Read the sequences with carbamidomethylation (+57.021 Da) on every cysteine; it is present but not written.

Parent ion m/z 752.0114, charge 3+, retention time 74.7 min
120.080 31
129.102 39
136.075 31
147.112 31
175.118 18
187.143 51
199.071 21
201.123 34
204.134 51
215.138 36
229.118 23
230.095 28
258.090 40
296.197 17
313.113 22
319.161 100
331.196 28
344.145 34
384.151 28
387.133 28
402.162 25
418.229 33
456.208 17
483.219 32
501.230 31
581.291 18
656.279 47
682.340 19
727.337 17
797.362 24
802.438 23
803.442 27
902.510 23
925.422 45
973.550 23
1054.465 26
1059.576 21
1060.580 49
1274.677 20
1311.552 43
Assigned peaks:
- 129.10: y1-H2O
- 136.08: immonium Y
- 147.11: y1
- 187.14: int. TL-CO
- 201.12: int. VT
- 204.13: y2
- 215.14: int. TL
- 230.10: int. PC-CO
- 258.09: int. PC
- 313.11: b4-H2O
- 319.16: y3
- 384.15: b5-H2O
- 387.13: int. EPC
- 402.16: b5
- 418.23: y4
- 483.22: b6-H2O
- 501.23: b6
- 581.29: y5
- 656.28: y12++
- 682.34: y6
- 797.36: y7
- 925.42: y9
- 1054.47: y10
- 1311.55: y12
Best candidate: GGSEAVVTLEPCEGADTYVN[+0.9840]GK [99%]
PTMs: deamidation on N20
Chemical formula: C94H148N24O38S
Theoretical neutral mass: 2253.0107 Da
Error: +0.7 ppm
Bond coverage: 12 of 21
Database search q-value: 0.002
From protein: Kinesin-like protein KIF1A (KIF1A, Q12756)
Location: 549-570
Observed mass: 2253.012 Da
Order not fixed by the main ion series: G1-A5, V7-E10, P11-C12, G14-A15

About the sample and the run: Species in the dataset: Homo sapiens and Mus musculus. Proteolysis: trypsin. Acquired on Orbitrap Exploris 480.